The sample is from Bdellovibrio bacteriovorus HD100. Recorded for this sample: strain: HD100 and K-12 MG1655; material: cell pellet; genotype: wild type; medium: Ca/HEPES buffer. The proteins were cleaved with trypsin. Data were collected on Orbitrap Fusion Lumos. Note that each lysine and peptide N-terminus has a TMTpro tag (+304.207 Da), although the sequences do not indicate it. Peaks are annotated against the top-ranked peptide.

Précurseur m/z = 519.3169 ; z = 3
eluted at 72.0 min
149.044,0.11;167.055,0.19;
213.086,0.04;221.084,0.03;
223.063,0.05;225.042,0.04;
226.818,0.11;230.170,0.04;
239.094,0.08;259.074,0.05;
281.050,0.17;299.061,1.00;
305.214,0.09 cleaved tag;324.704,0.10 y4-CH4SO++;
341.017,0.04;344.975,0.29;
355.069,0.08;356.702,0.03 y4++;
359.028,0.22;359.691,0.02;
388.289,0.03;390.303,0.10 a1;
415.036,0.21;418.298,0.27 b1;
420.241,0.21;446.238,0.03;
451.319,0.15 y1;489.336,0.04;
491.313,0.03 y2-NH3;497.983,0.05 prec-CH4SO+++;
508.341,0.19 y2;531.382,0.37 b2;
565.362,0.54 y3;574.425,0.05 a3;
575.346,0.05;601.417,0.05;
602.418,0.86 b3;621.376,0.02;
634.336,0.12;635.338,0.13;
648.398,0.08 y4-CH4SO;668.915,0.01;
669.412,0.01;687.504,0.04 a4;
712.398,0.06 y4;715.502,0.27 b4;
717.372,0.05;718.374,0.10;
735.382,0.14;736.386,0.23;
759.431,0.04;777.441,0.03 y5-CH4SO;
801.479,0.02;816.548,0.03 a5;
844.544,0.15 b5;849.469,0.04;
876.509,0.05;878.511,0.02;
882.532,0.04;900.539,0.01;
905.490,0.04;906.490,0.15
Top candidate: ILALEM(+15.99)GGK
Probability: 99%
Other contenders: nothing close
Mods: oxidation on M6 | Elemental formula: C57[13C]14H124N12[15N]4O19S | Theoretical neutral mass: 1554.9300 Da | Precursor mass error: -0.8 ppm | Matched intensity: 44% | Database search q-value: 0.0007 | Species: Bdellovibrio bacteriovorus | Precursor neutral mass: 1554.929 Da